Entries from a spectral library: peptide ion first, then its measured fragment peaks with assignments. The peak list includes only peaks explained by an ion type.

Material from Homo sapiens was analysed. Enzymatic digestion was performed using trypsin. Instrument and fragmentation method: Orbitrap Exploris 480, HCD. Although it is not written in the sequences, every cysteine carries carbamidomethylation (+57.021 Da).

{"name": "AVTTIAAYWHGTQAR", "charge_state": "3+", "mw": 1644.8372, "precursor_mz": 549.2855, "masses": [159.0918, 171.1129, 175.1192, 335.1757, 532.2787, 545.2639, 580.7847, 637.3265, 669.3434, 687.8497, 738.3709, 855.4226, 1018.4883, 1089.5226, 1160.5649], "heights": [8, 22, 8, 8, 100, 10, 22, 16, 29, 8, 12, 21, 15, 11, 12], "ion": ["imm W", "b2", "y1", "y6^2", "y5", "y9^2", "y10^2", "y11^2", "y6", "y12^2", "y13^2", "y7", "y8", "y9", "y10"]}
Certainty: 99%

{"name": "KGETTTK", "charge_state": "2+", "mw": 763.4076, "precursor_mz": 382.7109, "masses": [84.0446, 84.0810, 101.1077, 102.0551, 129.1024, 130.0865, 147.1130, 230.1519, 248.1603, 374.1978, 450.2561, 600.3026, 636.3206], "heights": [25, 100, 4, 15, 89, 21, 31, 4, 9, 21, 4, 4, 32], "ion": ["imm E-H2O", "imm K-NH3", "a1", "imm E", "y1-H2O", "y1-NH3", "y1", "y2-H2O", "y2", "precursor-NH3^2", "y4", "b6-H2O", "y6"]}
Certainty: 95%